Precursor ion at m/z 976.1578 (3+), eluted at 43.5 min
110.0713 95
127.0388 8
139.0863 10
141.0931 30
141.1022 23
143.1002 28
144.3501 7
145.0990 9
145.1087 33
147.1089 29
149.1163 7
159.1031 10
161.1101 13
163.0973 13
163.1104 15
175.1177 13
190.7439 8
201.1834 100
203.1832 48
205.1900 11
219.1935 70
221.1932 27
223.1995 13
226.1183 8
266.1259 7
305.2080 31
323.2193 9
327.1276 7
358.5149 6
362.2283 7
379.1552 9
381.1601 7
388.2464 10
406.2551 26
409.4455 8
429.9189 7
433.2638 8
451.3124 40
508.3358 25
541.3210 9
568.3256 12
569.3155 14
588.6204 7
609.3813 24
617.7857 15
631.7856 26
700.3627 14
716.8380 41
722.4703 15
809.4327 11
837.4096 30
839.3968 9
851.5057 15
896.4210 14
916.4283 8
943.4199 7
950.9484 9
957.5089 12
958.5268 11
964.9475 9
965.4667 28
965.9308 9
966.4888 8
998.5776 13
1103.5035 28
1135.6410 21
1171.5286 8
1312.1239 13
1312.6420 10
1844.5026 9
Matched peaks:
451.3124 → y1 +K(itraq8)
508.3358 → y2 +G
609.3813 → y3 +T
722.4703 → y4 +I
851.5057 → y5 +E
998.5776 → y6 +F
1135.6410 → y7 +H
568.3256 → y7^2+
406.2551 → b1 +(itraq8)-T
569.3155 → b2 +Y
700.3627 → b3 +M
837.4096 → b4 +H
965.4667 → b5 +Q
631.7856 → b7^2+ +C(cam)H
716.8380 → b9^2+ +LG
896.4210 → b12^2+ +MLD
964.9475 → b13^2+ +H
541.3210 → a2
110.0713 → H immonium
Rank 1: (itraq8)-TYMHQC(cam)HLGMLDHFEITGK(itraq8) [0.99]
Monoisotopic mass: 2925.4549 Da; Precursor error: -1.1 ppm; Precursor neutral mass: 2925.452 Da; Residues whose order the peaks leave open: C6-H7, L8-G9, M10-D12

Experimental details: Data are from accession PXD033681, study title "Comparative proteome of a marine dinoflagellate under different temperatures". The sample under study is from Prorocentrum donghaiense. The study asks how temperature changes the proteome of the marine dinoflagellate Prorocentrum donghaiense. Cultures were acclimated semi-continuously at 19, 22, 25 and 28 °C, and two biological replicates per temperature were combined in one iTRAQ 8-plex set that was fractionated before LC-MS/MS. The sample: material: cells; medium: K medium in filtered seawater (30 psu); itraq mix: 19, 22, 25 and 28 °C, two biological replicates each. Peptides were generated by digestion with trypsin. The fragmentation method was HCD, and the measurements were made on Q Exactive.